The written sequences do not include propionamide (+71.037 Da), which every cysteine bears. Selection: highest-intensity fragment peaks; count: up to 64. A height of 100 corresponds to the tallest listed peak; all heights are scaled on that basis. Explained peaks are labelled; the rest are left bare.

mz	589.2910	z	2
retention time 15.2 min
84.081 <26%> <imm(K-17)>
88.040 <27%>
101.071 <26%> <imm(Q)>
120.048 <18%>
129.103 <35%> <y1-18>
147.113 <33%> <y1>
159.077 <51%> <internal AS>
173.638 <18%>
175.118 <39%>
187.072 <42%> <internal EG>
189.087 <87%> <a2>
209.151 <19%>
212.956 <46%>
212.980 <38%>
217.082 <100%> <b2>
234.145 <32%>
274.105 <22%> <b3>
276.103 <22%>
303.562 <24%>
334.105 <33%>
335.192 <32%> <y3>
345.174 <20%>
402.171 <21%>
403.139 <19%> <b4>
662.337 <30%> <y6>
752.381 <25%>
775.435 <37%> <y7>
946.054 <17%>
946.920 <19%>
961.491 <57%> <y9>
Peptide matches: {"SEGELQQASTK": 0.99}
Modified residues: none
Elemental formula: C47H80N14O21
Error: +4.4 ppm
Bonds covered: 6 of 10
Protein match: Golgin A4 (GOLGA4, A0A3Q1N365)
Position in protein: 837-847
Species: Bos taurus
Order taken from the database: S1-E2, Q6-A8, S9-T10

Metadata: Sampled organism(s): Bos taurus. Sample details: strain: German Holstein; material: kidney cortex and medulla; medium: total mixed ration, 15% crude protein. The proteins underwent trypsin digestion. These spectra were measured on Q Exactive HF.